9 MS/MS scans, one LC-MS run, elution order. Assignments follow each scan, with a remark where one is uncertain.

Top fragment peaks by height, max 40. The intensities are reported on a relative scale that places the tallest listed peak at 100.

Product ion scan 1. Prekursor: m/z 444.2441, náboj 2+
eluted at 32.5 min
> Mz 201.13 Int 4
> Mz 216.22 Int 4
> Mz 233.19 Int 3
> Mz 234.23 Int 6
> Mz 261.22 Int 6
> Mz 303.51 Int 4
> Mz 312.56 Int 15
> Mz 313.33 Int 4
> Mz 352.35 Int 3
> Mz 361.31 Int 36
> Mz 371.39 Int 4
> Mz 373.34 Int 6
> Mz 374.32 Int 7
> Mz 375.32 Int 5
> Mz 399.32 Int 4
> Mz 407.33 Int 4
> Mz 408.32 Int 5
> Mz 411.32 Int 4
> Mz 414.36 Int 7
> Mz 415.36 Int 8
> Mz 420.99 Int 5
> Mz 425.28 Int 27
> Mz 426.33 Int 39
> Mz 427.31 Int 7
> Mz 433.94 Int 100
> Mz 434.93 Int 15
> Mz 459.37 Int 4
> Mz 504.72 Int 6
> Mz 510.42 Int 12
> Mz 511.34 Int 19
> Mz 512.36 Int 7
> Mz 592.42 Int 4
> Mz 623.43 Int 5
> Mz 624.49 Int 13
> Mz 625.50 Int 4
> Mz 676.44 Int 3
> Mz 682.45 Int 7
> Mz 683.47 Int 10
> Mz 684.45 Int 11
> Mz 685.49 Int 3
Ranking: no peptide assigned
Precursor neutral mass: 886.474 Da

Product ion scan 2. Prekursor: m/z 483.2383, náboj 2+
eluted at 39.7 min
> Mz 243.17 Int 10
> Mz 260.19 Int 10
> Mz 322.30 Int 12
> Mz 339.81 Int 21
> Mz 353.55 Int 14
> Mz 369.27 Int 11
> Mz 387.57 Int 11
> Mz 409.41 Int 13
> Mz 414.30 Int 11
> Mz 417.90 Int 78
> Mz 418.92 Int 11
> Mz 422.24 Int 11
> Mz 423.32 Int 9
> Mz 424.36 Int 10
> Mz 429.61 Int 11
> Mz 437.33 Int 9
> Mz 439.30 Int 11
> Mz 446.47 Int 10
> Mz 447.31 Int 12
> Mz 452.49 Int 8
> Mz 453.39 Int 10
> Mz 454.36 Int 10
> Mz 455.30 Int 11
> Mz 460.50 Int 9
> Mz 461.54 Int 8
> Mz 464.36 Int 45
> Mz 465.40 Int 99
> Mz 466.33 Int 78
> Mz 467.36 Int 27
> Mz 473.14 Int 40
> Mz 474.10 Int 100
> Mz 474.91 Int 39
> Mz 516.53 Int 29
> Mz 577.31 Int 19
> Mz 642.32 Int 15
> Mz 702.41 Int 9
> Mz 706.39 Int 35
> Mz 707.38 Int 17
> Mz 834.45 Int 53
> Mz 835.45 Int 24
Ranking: unassigned
Precursor neutral mass: 964.462 Da

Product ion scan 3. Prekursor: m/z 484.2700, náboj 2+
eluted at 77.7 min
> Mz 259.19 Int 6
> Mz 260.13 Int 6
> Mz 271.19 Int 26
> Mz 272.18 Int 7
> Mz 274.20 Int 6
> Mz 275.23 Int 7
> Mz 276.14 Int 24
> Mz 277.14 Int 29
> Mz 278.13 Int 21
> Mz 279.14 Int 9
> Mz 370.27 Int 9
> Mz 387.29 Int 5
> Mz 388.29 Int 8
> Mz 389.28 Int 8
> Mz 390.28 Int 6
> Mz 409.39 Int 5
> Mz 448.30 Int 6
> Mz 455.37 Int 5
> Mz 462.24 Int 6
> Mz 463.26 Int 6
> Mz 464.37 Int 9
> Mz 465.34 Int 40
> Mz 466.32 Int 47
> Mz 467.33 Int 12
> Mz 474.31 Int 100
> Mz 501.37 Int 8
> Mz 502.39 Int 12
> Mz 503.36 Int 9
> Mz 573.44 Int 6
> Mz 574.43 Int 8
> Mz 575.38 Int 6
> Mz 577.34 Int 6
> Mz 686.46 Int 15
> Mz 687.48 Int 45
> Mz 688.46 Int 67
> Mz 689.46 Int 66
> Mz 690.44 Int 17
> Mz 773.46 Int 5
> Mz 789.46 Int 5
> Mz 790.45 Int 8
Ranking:
#1 M(+15.99)KVSNNKK as its M+3 isotope, highly likely
Calculated monoisotopic mass: 963.5172 Da
Bonds covered: 5 of 7
Precursor neutral mass: 966.525 Da (M+3 peak)
Ions assigned:
259.19	b2-NH3
275.23	y2
276.14	b2
389.28	y3
409.39	y7^2+
462.24	b4
503.36	y4
573.44	y5-NH3
689.46	y6
790.45	a7

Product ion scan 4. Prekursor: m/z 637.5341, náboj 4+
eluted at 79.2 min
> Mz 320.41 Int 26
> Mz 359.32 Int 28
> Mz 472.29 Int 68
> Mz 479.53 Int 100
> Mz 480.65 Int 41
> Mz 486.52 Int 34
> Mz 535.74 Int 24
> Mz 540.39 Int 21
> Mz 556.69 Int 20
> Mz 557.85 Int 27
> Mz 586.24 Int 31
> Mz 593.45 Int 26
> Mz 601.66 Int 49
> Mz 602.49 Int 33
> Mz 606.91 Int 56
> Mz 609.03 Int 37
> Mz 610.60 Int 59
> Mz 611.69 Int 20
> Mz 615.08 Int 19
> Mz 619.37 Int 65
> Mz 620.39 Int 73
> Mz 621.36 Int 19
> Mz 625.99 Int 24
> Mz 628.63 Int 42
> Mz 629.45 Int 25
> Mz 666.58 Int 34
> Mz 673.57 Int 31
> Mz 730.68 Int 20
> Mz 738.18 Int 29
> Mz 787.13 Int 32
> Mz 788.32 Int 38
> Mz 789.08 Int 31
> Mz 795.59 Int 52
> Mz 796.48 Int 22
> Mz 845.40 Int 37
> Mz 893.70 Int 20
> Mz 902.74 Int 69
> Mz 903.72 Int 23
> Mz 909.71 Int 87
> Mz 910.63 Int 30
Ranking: no confident match
Precursor neutral mass: 2546.107 Da

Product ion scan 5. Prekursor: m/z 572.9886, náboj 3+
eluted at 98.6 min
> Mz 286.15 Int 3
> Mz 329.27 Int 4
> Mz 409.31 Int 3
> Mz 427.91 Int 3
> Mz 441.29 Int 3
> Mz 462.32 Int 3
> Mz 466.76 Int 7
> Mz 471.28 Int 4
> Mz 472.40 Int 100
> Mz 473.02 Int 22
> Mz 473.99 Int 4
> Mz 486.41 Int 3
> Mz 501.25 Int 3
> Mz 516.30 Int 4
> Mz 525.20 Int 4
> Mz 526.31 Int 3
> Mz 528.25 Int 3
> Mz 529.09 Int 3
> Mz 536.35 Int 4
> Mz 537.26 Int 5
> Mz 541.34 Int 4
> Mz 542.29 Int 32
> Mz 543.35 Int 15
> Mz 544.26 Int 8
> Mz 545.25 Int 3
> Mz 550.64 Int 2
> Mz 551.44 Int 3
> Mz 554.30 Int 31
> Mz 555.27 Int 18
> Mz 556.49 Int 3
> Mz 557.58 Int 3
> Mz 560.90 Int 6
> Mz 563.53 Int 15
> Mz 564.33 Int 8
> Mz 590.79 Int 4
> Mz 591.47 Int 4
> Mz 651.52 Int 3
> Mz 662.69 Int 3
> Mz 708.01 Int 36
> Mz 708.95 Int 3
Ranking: no peptide assigned
Precursor neutral mass: 1715.944 Da

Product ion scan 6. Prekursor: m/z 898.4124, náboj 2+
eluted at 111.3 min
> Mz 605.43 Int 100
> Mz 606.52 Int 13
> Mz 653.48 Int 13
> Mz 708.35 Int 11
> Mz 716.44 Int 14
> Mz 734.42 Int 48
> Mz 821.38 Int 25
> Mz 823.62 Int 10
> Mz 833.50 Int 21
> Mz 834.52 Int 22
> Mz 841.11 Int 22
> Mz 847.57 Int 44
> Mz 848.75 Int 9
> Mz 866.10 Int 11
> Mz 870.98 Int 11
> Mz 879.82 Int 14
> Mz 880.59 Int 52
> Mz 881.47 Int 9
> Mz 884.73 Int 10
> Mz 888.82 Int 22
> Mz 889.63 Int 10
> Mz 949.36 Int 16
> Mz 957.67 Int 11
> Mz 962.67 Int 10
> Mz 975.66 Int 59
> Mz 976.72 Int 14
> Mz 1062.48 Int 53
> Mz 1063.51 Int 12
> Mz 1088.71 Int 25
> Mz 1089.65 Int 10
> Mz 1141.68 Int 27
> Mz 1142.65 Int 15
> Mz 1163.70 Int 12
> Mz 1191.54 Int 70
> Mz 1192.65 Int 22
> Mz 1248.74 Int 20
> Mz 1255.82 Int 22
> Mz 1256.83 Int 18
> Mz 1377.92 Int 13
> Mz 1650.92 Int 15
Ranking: unknown
Precursor neutral mass: 1794.810 Da

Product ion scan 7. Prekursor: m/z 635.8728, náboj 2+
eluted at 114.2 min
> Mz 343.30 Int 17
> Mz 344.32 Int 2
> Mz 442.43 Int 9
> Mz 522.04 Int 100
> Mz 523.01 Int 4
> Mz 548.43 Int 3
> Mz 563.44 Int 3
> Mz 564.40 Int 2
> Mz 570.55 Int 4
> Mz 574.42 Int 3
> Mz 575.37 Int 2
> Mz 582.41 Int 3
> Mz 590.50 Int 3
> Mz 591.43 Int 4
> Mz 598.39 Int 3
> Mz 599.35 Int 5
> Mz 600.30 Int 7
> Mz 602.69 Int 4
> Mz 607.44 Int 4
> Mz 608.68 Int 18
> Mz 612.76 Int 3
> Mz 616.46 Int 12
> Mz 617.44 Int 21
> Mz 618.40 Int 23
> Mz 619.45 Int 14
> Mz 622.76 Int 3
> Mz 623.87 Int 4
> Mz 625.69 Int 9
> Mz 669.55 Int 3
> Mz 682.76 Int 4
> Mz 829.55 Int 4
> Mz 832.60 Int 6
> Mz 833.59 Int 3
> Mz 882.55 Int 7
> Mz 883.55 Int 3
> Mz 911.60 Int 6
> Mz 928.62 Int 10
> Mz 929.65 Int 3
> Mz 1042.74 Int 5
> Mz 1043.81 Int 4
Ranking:
#1 (+27.99)-LSPIYNLVPVK, more likely than not
#2 LS(+27.99)PIYNLVPVK, less likely
Same sequence; the site is what is uncertain.
Protein match: Complement component C9 (C9, P02748)
Protein's organism: Homo sapiens
Precursor neutral mass: 1269.731 Da
Ions assigned (first sequence):
343.30	y3
442.43	y4
522.04	y9^2+
574.42	a5
669.55	y6
829.55	b7
832.60	y7
833.59	y7 iso1
911.60	b8-NH3
928.62	b8
929.65	b8 iso1
1042.74	y9
1043.81	y9 iso1

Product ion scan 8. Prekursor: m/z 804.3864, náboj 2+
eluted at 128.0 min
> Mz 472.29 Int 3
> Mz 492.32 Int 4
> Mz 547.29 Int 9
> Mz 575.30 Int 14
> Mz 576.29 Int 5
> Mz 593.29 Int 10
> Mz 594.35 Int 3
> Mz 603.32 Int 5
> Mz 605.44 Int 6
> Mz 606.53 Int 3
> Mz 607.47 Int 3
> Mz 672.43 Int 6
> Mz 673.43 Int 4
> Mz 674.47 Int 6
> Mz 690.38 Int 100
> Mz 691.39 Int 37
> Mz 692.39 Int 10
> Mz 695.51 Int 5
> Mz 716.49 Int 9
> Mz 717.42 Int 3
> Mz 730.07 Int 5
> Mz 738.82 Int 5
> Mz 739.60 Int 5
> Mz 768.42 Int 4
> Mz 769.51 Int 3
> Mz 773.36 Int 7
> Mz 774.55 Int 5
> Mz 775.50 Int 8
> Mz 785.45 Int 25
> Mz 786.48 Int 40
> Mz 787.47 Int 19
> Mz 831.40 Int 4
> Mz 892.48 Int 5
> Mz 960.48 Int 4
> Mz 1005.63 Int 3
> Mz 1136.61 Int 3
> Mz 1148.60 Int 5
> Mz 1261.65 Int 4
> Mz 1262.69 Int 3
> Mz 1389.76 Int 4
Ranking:
#1 KDDIMLDEGMLQSL, highly likely
Calculated monoisotopic mass: 1606.7582 Da
Precursor mass error: +0.0 ppm
Bonds covered: 8 of 13
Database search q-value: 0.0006
Protein match: Complement component C8 alpha chain (C8A, P07357)
Protein's organism: Homo sapiens
Precursor neutral mass: 1606.758 Da
Peptide ends: one end was not made by the enzyme
Ions assigned:
472.29	b4
575.30	a5
603.32	b5
716.49	b6
717.42	b6 iso1
831.40	b7
892.48	y8
960.48	b8
1005.63	y9
1136.61	y10
1148.60	b10
1261.65	b11
1262.69	b11 iso1
1389.76	b12

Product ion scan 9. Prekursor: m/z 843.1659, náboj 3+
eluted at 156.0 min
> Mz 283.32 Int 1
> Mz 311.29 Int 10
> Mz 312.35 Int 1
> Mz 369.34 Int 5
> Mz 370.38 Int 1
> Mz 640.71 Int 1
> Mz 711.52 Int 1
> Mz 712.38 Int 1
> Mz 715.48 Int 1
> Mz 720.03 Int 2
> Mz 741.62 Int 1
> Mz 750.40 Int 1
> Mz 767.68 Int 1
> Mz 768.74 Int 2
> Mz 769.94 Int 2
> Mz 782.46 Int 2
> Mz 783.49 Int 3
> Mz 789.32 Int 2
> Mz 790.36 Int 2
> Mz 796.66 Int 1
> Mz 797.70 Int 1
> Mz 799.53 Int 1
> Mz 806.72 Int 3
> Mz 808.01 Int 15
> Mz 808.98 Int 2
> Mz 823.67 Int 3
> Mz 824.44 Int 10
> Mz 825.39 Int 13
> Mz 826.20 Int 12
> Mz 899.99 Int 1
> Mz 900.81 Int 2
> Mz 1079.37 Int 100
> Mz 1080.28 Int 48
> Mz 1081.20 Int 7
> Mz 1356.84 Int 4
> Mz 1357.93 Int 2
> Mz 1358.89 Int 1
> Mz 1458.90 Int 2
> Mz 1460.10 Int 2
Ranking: no peptide assigned
Precursor neutral mass: 2526.476 Da

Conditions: Sample from Homo sapiens. Recorded for this sample: material: carotid atherosclerotic plaque tissue; clinical group: carotid atherosclerosis; method: SDS-PAGE in-gel tryptic digest, label-free LC-MS/MS; fraction: gel band 8. Digest: trypsin. Fragmented using CID. Expect fragment mass errors of up to 0.5 m/z.